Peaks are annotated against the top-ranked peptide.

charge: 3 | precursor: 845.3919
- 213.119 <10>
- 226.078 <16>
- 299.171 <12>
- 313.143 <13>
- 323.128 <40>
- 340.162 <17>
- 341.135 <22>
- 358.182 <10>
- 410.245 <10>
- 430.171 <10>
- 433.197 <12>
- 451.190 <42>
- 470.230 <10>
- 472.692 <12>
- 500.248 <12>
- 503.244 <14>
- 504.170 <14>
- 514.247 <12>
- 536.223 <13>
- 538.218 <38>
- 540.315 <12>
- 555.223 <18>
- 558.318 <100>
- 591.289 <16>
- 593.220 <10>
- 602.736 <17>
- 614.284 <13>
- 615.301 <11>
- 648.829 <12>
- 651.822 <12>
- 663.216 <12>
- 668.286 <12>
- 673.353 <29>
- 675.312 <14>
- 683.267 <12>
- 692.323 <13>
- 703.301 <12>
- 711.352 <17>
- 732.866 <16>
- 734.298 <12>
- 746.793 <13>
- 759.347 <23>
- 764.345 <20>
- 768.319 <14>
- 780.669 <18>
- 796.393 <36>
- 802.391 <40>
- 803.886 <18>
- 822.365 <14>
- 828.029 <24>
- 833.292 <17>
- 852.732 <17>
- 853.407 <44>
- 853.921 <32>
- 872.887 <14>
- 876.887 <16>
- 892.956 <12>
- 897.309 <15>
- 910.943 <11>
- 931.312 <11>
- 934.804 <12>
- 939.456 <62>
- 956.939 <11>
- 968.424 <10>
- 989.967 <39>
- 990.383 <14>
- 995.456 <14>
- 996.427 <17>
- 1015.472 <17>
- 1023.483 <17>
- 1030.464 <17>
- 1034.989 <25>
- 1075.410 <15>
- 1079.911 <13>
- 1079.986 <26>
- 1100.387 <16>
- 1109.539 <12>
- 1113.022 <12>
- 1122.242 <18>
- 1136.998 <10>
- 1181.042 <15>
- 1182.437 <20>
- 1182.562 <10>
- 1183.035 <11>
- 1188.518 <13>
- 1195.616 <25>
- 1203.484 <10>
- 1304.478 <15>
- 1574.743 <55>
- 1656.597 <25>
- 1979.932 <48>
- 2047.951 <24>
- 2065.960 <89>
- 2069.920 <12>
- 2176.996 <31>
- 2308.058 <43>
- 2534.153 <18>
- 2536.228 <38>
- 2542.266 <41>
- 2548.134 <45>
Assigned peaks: 340.162 internal PNQ; 451.190 b4-H2O; 470.230 y8++; 538.218 b5-H2O; 540.315 y5-H2O; 558.318 y5; 591.289 y10-H2O++; 673.353 y6; 796.393 y13++; 802.391 y7; 853.407 y14++; 939.456 y8; 989.967 y16++; 1182.562 y10-NH3; 1574.743 y13-NH3; 2047.951 y17-H2O; 2065.960 y17; 2176.996 y18-NH3; 2308.058 y19; 2534.153 precursor
First choice: EPNQSC(cam)INQYTFIHEDPNTVK
Match probability: 90%
Formula: C109H164N30O38S; Calculated monoisotopic mass: 2533.1544 Da; Error: -0.2 ppm; Protein match: Inactive ribonuclease-like protein 10 (Rnase10, Q9D5A9); Position in protein: 123-143; Stretches of unproven order: E1-P2, N3-Q4, C6-I7, Q9-I13, P17-K21

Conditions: The sample was taken from Mus musculus. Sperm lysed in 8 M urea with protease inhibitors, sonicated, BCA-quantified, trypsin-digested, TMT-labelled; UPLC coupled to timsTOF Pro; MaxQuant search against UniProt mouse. Digestion: trypsin. Instrument used: timsTOF Pro. Charge deconvolution was applied to those fragments whose charge was readable.